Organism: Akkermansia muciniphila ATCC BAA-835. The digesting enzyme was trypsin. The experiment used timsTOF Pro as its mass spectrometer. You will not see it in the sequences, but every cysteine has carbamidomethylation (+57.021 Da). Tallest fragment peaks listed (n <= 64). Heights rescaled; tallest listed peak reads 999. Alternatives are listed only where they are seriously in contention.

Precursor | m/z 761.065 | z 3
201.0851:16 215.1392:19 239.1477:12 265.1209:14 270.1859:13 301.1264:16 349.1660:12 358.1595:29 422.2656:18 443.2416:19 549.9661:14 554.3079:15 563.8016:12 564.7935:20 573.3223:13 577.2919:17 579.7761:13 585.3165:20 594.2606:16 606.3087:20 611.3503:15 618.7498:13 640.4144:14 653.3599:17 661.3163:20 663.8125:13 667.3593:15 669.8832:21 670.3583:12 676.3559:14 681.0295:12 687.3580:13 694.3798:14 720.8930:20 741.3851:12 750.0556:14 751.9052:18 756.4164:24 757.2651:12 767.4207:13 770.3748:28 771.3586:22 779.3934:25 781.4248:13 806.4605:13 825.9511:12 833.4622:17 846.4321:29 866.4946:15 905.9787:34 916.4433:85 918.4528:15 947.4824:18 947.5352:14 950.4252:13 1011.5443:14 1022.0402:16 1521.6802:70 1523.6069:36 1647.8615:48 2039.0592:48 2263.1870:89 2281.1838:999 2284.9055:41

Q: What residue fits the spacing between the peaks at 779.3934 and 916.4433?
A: The spacing comes out at 137.0499. That corresponds to histidine (H), residue mass 137.0589.

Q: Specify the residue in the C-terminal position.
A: Lysine, written K.

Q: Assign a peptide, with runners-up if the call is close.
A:
* ELDLYHATPLLVHFEQIDK: 0.99

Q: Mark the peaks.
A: a2 at 215.1392; b3 at 358.1595; b10++ at 577.2919; y11++ at 669.8832; b13++ at 751.9052; b6 at 771.3586; y6 at 779.3934; y15++ at 905.9787; y7 at 916.4433; y14 at 1647.8615; y17 at 2039.0592; p at 2281.1838

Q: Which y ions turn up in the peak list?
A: y6, y7, y11, y14, y15 and y17.

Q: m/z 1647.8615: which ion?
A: m/z 1647.8615 = y14; the last 14 residues (HATPLLVHFEQIDK), charge 1+.

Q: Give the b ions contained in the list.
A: b3, b6, b10 and b13.